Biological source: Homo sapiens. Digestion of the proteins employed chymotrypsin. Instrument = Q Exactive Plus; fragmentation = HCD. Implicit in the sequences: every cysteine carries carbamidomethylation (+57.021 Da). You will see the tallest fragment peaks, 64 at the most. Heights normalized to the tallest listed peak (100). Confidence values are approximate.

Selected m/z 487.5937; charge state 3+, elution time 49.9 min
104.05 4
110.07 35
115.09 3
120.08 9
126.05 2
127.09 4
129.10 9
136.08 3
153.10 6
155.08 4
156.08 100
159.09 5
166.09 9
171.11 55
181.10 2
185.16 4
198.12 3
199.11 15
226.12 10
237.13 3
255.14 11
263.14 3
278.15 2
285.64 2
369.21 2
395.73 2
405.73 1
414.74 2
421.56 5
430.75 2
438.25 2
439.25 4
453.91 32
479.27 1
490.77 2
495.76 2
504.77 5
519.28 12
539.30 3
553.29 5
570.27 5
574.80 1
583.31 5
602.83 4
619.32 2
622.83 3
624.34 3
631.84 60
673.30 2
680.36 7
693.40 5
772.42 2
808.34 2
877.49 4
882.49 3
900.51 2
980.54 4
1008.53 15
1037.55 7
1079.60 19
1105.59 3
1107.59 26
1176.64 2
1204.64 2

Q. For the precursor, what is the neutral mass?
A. Multiplying (m/z − 1.00728) by 3 gives a neutral mass of 1459.759 Da.

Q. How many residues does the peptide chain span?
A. 13 amino acid residues.

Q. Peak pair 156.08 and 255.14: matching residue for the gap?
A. Gap: 99.06 | Match: valine (V) | Residue mass: 99.07

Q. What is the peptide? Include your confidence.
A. {"TPPQPRTLPSMVH": 0.99}

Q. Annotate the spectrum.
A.
- 104.05: immonium M
- 110.07: immonium H
- 156.08: y1
- 171.11: a2
- 181.10: b2-18
- 198.12: PQ-28 internal
- 199.11: b2
- 226.12: PQ internal
- 237.13: y2-18
- 255.14: y2
- 278.15: b3-18
- 285.64: y5^2+
- 421.56: y11^3+
- 453.91: y12^3+
- 479.27: PQPR internal
- 519.28: y9^2+
- 570.27: y5
- 574.80: y10-17^2+
- 583.31: y10^2+
- 622.83: y11-18^2+
- 631.84: y11^2+
- 680.36: y12^2+
- 693.40: PQPRTL internal
- 1037.55: y9